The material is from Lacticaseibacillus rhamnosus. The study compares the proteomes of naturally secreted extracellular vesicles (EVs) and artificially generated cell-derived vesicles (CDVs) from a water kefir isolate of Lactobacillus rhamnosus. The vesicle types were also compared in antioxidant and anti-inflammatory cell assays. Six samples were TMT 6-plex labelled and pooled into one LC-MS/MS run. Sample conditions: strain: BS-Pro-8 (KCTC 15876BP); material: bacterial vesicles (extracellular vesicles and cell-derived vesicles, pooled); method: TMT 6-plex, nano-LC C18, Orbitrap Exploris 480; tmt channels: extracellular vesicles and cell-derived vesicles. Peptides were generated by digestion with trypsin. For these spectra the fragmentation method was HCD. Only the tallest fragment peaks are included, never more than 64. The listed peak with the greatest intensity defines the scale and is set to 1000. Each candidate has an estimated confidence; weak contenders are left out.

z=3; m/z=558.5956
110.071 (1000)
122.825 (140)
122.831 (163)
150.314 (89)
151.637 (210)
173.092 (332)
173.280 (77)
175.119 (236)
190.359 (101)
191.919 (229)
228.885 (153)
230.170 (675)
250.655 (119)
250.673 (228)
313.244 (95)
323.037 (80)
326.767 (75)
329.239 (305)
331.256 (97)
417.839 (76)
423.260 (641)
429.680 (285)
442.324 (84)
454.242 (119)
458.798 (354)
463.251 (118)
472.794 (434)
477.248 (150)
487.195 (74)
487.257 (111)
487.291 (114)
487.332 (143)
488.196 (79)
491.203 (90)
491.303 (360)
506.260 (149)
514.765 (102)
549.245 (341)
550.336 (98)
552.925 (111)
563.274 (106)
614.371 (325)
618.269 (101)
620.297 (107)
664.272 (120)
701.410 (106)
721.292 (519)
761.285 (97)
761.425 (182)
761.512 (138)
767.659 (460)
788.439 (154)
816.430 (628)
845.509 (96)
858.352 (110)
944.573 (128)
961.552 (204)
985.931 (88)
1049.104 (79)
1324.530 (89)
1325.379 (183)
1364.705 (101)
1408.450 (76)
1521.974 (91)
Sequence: (tmt)-VIGDSDHGN(deam)NMER (confidence 99%)
Chemical formula: C64[13C]4H109N20[15N]O26S
Calculated mass: 1672.7678 Da
Measured neutral mass: 1672.765 Da
Peaks accounted for: 110.071 immonium H, 175.119 y1, 230.170 intact tag, 329.239 b1, 429.680 y7^2+, 442.324 b2, 477.248 b7^2+, 487.195 y8^2+, 549.245 y4, 552.925 p-17^3+, 563.274 b9^2+, 614.371 b4, 620.297 b10^2+, 664.272 y5, 701.410 b5, 721.292 y6, 788.439 a6, 816.430 b6, 858.352 y7